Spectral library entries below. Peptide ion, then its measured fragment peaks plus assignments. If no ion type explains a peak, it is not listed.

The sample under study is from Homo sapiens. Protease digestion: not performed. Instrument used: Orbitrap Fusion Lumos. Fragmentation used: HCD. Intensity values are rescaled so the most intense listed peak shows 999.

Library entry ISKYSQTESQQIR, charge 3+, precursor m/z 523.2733
136.08	218	imm. Y
173.13	147	a2
175.12	179	y1
201.12	150	b2
288.20	68	y2
345.68	40	b6-NH3^2
379.20	62	internal-SKY
416.26	255	y3
517.27	60	precursor-H2O^3
527.29	45	y4-NH3
544.32	236	y4
631.35	999	y5
684.35	72	y11^2
707.37	73	b6
718.86	176	y12-H2O^2
719.36	232	y12-NH3^2
727.87	526	y12^2
742.39	59	y6-H2O
760.39	346	y6
861.44	254	y7
1076.54	101	y9
1239.60	130	y10
Confidence: high, 99%

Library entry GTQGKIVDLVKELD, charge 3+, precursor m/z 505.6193
131.08	813	a2
134.04	590	y1
141.07	378	b2-H2O
159.08	608	b2
229.12	174	y2-H2O
247.13	152	y2
269.12	186	b3-H2O
299.21	134	internal-GKI
328.19	230	internal-IVD
357.21	168	internal-VKE
371.23	279	internal-KEL
427.26	108	internal-QGKI
454.24	119	b5-H2O
470.30	276	internal-LVKE
472.25	206	b5
487.24	137	y4-NH3
499.62	207	precursor-H2O^3
499.95	209	precursor-H2O^3 M+1
567.32	195	b6-H2O
585.33	999	b6
603.33	913	y5
614.86	311	y11^2
634.86	177	b12^2
669.88	328	y12-H2O^2
670.38	665	y12-NH3^2
678.89	234	y12^2
684.40	240	b7
698.41	310	y6-H2O
716.42	360	y6
799.43	618	b8
813.44	128	y7-H2O
831.45	723	y7
912.51	193	b9
930.51	314	y8
1011.58	136	b10
1043.60	145	y9
Confidence: high, 99%

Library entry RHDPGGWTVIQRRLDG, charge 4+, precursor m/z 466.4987
112.09	28	imm. R-NH3
127.09	23	internal-PG-CO
139.07	27	b2-NH3^2
147.59	141	b2^2
155.08	44	internal-PG
159.09	242	imm. W
173.13	47	internal-TV-CO
196.10	63	b3-H2O^2
201.12	30	internal-TV
205.10	482	b3^2
212.10	30	internal-PGG
216.11	40	internal-GW-CO
244.11	33	internal-GW
253.63	133	b4^2
266.17	45	a2
277.14	30	b2-NH3
282.14	203	b5^2
294.17	234	b2
310.65	62	b6^2
391.18	51	b3-H2O
392.17	34	b3-NH3
403.69	22	b7^2
409.19	893	b3
429.25	51	y7^2
445.21	29	b8-H2O^2
460.25	22	y4
462.25	48	precursor-NH3^4
478.78	146	y8^2
485.60	370	y13^3
520.80	27	y9-NH3^2
529.31	666	y9^2
563.27	80	b5
592.29	32	a6
613.35	48	y10-H2O^2
620.29	239	b6
622.35	249	y10^2
641.85	103	y11-H2O^2
650.86	643	y11^2
670.37	29	y12-H2O^2
670.86	29	y12-NH3^2
679.37	999	y12^2
718.89	45	y13-H2O^2
719.39	54	y13-NH3^2
727.38	67	y6-NH3
727.90	675	y13^2
840.47	84	y7-NH3
939.54	39	y8-NH3
1040.58	28	y9-NH3
Confidence: high, 99%

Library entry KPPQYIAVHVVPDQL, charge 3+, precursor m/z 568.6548
110.07	34	imm. H
132.10	349	y1
136.08	85	imm. Y
185.09	28	internal-PD-CO
197.13	142	internal-VP
213.09	163	internal-PD
226.12	27	internal-PQ
226.15	73	b2
237.13	26	internal-VH
242.15	71	y2-H2O
243.13	248	y2-NH3
312.15	44	internal-VPD
336.20	38	internal-VHV
341.14	244	internal-PDQ
358.16	66	y3-NH3
440.21	39	internal-VPDQ
451.27	53	b4
455.21	138	y4-NH3
472.24	50	y4
517.79	889	b9^2
558.82	27	b10-NH3^2
608.35	42	b11-NH3^2
614.33	90	b5
616.86	999	b11^2
665.39	33	b12^2
714.39	28	b13-NH3^2
722.90	412	b13^2
777.92	31	b14-H2O^2
778.42	45	b14-NH3^2
786.93	136	b14^2
798.45	26	b7
897.52	260	b8
1034.58	76	b9
1133.65	86	b10
1232.71	243	b11
Confidence: high, 99%